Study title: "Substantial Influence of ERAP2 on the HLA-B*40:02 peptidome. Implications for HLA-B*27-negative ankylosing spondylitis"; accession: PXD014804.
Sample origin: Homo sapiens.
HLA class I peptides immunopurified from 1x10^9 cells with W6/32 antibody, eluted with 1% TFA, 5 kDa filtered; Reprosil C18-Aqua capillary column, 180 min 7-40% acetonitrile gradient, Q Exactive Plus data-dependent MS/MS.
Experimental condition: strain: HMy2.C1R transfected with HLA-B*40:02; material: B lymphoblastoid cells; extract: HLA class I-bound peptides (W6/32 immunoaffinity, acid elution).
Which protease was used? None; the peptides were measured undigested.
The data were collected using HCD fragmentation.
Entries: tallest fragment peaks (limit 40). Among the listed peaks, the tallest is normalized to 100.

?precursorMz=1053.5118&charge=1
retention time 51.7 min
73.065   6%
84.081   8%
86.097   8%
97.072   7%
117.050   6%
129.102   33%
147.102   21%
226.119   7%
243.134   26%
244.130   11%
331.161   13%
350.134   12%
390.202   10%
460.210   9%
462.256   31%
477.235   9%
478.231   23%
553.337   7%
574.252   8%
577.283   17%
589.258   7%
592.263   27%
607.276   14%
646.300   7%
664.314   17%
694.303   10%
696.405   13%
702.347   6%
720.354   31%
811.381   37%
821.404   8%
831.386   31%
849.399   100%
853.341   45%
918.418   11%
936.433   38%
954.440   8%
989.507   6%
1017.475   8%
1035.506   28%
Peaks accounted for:
- 462.256: y4+
- 577.283: y5+ +D
- 664.314: y6+ +S
- 811.381: y7+ +F
- 243.134: b2+ +IE
- 390.202: b3+ +F
- 477.235: b4+ +S
- 592.263: b5+ +D
- 720.354: b6+ +K
- 849.399: b7+ +E
- 936.433: b8+ +S
- 646.300: y6-H2O+
- 574.252: b5-H2O+
- 702.347: b6-H2O+
- 831.386: b7-H2O+
- 918.418: b8-H2O+
- 821.404: a7+
- 1035.506: precursor-H2O+
- 244.130: int. DK
- 331.161: int. SDK
- 350.134: int. FSD
- 478.231: int. FSDK
- 84.081: immonium K-NH3
- 86.097: immonium L/I
Peptide: IEFSDKESV
How sure: near certain
Modifications: none
Molecular formula: C46H72N10O18
Precursor error: +1.8 ppm
Matched intensity: 72%
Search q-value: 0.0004
Source protein: Polyadenylate-binding protein 2 (PABPN1, Q86U42)
Location: 218-226
Organism: Homo sapiens
Observed mass: 1052.505 Da
Residues the ladder does not order: I1-E2